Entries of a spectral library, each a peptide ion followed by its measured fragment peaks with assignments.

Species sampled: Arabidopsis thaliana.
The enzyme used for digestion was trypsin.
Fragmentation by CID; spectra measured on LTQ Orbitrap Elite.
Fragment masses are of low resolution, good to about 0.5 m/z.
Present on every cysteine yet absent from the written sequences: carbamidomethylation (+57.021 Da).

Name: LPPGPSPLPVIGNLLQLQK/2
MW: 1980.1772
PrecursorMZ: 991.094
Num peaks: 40
646.54 4 b7
662.68 3
759.70 10 b8
760.68 4
800.66 4
812.73 3
838.33 4
845.70 3
886.01 6
886.63 38
913.90 6 y8
935.09 100
935.85 4
936.76 3
955.79 6 b10
956.76 5
973.56 8
974.76 3
1068.83 3 b11
1069.90 3
1125.95 3
1126.94 5
1222.36 9
1222.98 13 y11
1223.89 15
1224.95 3
1226.10 3
1239.81 3 b13
1256.23 3
1353.09 4 b14
1433.36 5
1434.35 14
1467.01 6
1595.35 6
1596.37 4
1618.20 4
1708.17 9
1771.21 7 y17
1772.10 41
1836.55 3
Reliability: 99%

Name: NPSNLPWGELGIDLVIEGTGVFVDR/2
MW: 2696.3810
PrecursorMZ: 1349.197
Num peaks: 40
444.62 10
596.49 18
692.28 27 y6
797.22 13
810.48 18
850.83 21 y8
921.36 29
924.73 49
935.88 21
979.76 92 y9
1064.65 12
1075.74 10 y10-NH3
1092.80 84 y10
1168.04 9
1182.72 22
1191.75 24 y11
1279.04 22
1292.18 40 y24 2+
1300.11 18
1304.87 37 y12
1305.62 19
1315.80 12
1321.20 10
1339.97 21
1394.20 10
1419.78 38 y13
1436.93 16
1473.36 58
1532.96 22 y14
1590.03 100 y15
1605.62 29
1683.62 18
1699.45 19
1701.93 10 b16-NH3
1702.78 32 y16
1705.23 17
1716.01 10
1718.82 12 b16
1848.29 70 b17
1889.07 84 y18
Reliability: 99%

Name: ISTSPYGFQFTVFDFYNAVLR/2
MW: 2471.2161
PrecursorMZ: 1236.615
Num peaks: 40
438.56 15
650.75 21
735.73 41 y6
741.57 19
833.24 16
882.61 61 y7
942.48 18
980.89 15
992.66 16
997.70 32 y8
1034.15 33
1042.83 49 y17 2+
1086.22 43 y18 2+
1093.07 36
1097.57 28
1109.47 22
1114.16 15
1125.10 26
1144.86 100 y9
1155.21 24
1179.29 24
1193.70 35
1201.03 36
1218.71 23
1243.75 43 y10
1292.57 22
1344.79 36 y11
1441.01 28
1457.74 22 b13-H2O
1491.91 58 y12
1493.12 20
1585.08 16
1590.90 16 b14
1602.02 24 y13-H2O
1619.44 20
1620.21 38 y13
1701.73 22
1767.22 17 y14
1824.11 40 y15
1996.55 20
Reliability: 99%